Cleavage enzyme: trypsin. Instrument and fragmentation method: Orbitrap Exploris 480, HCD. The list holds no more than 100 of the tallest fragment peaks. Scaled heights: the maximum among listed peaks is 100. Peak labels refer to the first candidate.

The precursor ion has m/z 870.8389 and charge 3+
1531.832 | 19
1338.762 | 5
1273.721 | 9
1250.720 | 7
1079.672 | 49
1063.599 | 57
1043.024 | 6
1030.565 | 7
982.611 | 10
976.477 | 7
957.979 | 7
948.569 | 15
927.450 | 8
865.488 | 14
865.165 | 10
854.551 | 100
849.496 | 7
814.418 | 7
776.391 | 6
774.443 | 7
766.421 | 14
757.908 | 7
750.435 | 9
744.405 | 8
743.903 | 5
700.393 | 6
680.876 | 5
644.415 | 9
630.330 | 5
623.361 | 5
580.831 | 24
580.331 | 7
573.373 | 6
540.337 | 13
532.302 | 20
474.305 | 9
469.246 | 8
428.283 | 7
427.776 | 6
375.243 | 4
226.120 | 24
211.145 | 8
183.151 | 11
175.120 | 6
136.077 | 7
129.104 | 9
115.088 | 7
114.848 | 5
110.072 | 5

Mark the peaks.
y1 +R at 175.120 | y3 +VT at 375.243 | y4 +V at 474.305 | y5 +V at 573.373 | y6 +A at 644.415 | y8 +PL at 854.551 | y8++ at 427.776 | y9 +Q at 982.611 | y10 +P at 1079.672 | y10++ at 540.337 | y12 +GN at 1250.720 | y15++ +PLS at 774.443 | b6 at 750.435 | b7 +V at 849.496 | b8 +V at 948.569 | b9 +D at 1063.599 | b9++ at 532.302 | b10++ +P at 580.831 | b11 +L at 1273.721 | b12++ +S at 680.876 | b14 +GN at 1531.832 | b14++ at 766.421 | b13-H2O++ at 700.393 | b14-NH3++ at 757.908 | precursor-NH3+++ at 865.165 | internal PL-CO at 183.151 | internal PL at 211.145 | internal PQ at 226.120 | internal PLSGN at 469.246 | immonium H at 110.072

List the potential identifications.
LTHRLEVVDPLSGNPQPLAVVVTR (prob. 99%)

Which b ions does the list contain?
b6, b7, b8, b9, b10, b11, b12 and b14.

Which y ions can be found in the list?
y1, y3, y4, y5, y6, y8, y9, y10, y12 and y15.

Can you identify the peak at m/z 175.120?
The identity of the m/z 175.120 peak is y1: the last residue (R), charge 1+.